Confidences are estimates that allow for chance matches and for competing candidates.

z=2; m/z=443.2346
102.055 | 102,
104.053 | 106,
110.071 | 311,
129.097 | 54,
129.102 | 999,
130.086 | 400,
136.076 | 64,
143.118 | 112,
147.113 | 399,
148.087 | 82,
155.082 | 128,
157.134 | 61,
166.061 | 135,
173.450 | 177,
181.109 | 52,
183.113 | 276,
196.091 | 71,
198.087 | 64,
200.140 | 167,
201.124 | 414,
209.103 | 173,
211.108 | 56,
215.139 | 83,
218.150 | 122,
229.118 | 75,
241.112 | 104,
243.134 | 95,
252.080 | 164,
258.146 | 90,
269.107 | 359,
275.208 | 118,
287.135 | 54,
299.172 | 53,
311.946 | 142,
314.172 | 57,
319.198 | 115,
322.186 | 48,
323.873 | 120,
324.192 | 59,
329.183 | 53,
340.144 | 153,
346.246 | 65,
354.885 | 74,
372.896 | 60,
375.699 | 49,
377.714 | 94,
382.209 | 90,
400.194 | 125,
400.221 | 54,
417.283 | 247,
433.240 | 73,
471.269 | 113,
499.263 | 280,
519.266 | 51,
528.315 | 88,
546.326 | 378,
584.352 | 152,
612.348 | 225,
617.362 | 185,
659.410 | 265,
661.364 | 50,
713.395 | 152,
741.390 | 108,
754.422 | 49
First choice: MHAINTAK
Confidence: very strong
Calculated monoisotopic mass: 884.4538 Da | Mass error: +0.9 ppm | Intensity explained: 50% | Backbone bonds with an ion: 7 of 7 | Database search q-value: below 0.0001 | Protein's organism: Fusobacterium nucleatum | Measured neutral mass: 884.455 Da
Ion assignments:
- y1-H2O, 129.102
- y2-NH3, 201.124
- y1-NH3, 130.086
- y1, 147.113
- y5, 546.326
- b2, 269.107
- imm H, 110.071
- y6, 617.362
- y2-H2O, 200.140
- b3, 340.144
- y2, 218.150
- y3, 319.198
- imm M, 104.053
- a2, 241.112
- y7 2+, 377.714
- y5-H2O, 528.315
- y4, 433.240
- internal-AINT, 400.221
- internal-NTA, 287.135
- internal-INT, 329.183
- internal-AIN, 299.172
- y7, 754.422
- internal-HAI, 322.186

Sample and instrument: The analysed material came from Fusobacterium nucleatum subsp. nucleatum ATCC 23726. Sample details: strain: ATCC 23726; material: cells; genome: NZ_CP028109.1. Digestion protease: trypsin. Acquisition: HCD on Orbitrap Fusion.